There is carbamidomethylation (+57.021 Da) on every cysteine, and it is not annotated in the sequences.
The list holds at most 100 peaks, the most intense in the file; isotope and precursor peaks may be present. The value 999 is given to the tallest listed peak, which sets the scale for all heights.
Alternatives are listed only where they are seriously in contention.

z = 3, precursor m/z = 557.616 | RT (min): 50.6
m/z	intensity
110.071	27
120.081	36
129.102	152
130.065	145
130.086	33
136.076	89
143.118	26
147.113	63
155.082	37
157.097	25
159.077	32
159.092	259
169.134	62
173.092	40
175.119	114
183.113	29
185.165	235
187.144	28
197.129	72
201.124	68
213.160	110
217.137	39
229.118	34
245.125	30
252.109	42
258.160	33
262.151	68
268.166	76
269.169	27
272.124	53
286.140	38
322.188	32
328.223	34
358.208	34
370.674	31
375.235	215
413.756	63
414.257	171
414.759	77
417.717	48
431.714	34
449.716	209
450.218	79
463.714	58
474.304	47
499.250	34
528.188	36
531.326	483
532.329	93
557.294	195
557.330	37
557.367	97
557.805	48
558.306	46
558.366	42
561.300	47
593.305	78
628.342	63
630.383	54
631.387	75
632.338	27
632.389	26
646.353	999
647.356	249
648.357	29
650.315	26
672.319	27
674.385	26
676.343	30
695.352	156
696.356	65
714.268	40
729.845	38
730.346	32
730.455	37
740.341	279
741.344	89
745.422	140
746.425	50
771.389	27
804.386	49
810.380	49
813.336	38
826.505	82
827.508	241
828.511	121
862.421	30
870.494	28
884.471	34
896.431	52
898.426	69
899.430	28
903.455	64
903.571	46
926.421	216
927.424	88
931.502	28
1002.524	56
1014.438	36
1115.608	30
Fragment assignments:
y1 +R 175.119
y2 +S 262.151
y3 +L 375.235
y4 +V 474.304
y5 +G 531.326
y6 +D 646.353
y7 +V 745.422
y8 +W 931.502
y12²⁺ 729.845
b2 +LV 213.160
b5 +NHE 593.305
b6 +M(+15.99) 740.341
b6²⁺ 370.674
b7 +W 926.421
b7²⁺ 463.714
y2-NH3 245.125
y3-NH3 358.208
y6-H2O 628.342
b6-CH4SO 676.343
b7-CH4SO 862.421
a2 185.165
a7 898.426
internal GV-CO 129.102
internal GV 157.097
internal LS-H2O 183.113
internal LS 201.124
internal NH 252.109
internal VDG 272.124
internal NHEM(+15.99) 528.188
H immonium 110.071
W immonium 159.092
y5+i 532.329
y6+i 647.356
y6+2i 648.357
y12²⁺+i 730.346
b6+i 741.344
y7+i 746.425
a7+i 899.430
b7+i 927.424
Possible identities:
1) LVNHEM(+15.99)WVDGVLSR (confidence 0.99)
PTMs: oxidation on M6
Chemical formula: C73H115N21O22S
Calculated monoisotopic mass: 1669.8246 Da
Explained intensity: 56%
Bonds covered: 10 of 13
Protein's organism: Sulfurospirillum multivorans
Precursor neutral mass: 1669.826 Da
Residues the ladder does not order: L1-V2, N3-E5

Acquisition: Species listed for the study: Sulfurospirillum multivorans and Sulfurospirillum cavolei NBRC 109482. Experimental condition: material: cells; extract: crude extract, short SDS gel cleanup. The digestion used trypsin. Instrument = Orbitrap Fusion; fragmentation = HCD.